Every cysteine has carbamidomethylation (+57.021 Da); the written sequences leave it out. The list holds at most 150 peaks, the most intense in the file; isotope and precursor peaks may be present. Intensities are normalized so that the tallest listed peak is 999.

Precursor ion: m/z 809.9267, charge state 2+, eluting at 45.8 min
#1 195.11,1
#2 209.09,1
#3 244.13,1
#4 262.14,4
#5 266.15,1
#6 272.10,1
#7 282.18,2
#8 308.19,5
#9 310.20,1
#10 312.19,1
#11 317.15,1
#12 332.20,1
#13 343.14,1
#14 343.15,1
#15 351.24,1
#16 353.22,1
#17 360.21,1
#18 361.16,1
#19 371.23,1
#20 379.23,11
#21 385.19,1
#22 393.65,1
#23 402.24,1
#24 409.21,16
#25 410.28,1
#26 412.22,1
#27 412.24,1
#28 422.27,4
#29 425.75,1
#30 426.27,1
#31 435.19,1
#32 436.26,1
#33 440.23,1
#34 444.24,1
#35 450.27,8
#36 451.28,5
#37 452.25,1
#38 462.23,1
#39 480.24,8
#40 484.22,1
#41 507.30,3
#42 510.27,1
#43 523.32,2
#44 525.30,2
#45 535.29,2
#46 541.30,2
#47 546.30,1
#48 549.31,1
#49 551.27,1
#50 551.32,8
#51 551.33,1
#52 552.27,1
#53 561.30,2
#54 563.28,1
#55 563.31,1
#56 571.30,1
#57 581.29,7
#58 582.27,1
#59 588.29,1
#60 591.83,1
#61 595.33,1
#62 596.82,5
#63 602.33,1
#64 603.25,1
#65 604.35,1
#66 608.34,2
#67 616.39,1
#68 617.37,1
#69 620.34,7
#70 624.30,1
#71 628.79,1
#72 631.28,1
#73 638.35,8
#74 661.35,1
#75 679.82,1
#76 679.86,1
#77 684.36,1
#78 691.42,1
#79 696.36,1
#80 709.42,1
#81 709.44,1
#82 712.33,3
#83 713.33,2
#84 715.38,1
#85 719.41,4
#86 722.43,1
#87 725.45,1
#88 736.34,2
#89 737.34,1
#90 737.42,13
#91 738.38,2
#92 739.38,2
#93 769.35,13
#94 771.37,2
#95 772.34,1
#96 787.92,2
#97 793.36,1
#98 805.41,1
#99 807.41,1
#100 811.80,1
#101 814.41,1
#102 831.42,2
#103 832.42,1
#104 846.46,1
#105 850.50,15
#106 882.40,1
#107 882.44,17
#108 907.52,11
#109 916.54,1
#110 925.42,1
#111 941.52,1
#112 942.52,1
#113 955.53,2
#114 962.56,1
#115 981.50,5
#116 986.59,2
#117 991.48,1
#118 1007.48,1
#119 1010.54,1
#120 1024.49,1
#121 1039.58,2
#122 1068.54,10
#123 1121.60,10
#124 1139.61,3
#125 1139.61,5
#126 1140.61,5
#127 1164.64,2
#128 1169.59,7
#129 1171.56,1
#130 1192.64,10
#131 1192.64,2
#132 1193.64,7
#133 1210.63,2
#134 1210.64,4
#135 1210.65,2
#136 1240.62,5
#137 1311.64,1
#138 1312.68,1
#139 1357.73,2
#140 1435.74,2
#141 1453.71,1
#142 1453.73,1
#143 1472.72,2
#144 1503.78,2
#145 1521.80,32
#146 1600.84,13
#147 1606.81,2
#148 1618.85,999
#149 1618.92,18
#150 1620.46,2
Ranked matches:
* PPLAATSVIGMTAFDK (confidence 90%)
Modified residues: none; Theoretical neutral mass: 1617.8436 Da; Matched intensity: 88%; Backbone bonds with an ion: 14 of 15; From protein: TonB-dependent outer membrane channel HutA (hutA, A0A0H3CA06); Position in protein: 292-307; Residues whose order the peaks leave open: D15-K16
Annotated peaks:
262.14 y2
409.21 y3
480.24 y4
581.29 y5
712.33 y6
769.35 y7
882.44 y8
981.50 y9
1068.54 y10
1169.59 y11
1240.62 y12
1521.80 y15
195.11 b2
308.19 b3
379.23 b4
450.27 b5
551.32 b6
638.35 b7
737.42 b8
850.50 b9
907.52 b10
1139.61 b12
1210.65 b13
1357.73 b14
244.13 y2-H2O
462.23 y4-H2O
563.28 y5-H2O
1503.78 y15-H2O
620.34 b7-H2O
719.41 b8-H2O
1121.60 b12-H2O
1192.64 b13-H2O
351.24 a4
523.32 a6
709.42 a8
1618.85 p
451.28 b5 13C
713.33 y6 13C
1140.61 b12 13C
1193.64 b13-H2O 13C

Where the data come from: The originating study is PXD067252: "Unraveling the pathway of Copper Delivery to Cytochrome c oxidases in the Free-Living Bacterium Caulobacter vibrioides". The sample was prepared from Caulobacter vibrioides NA1000. The sample: strain: NA1000; material: whole cells. Digestion of the proteins employed trypsin. These spectra were measured on timsTOF Pro.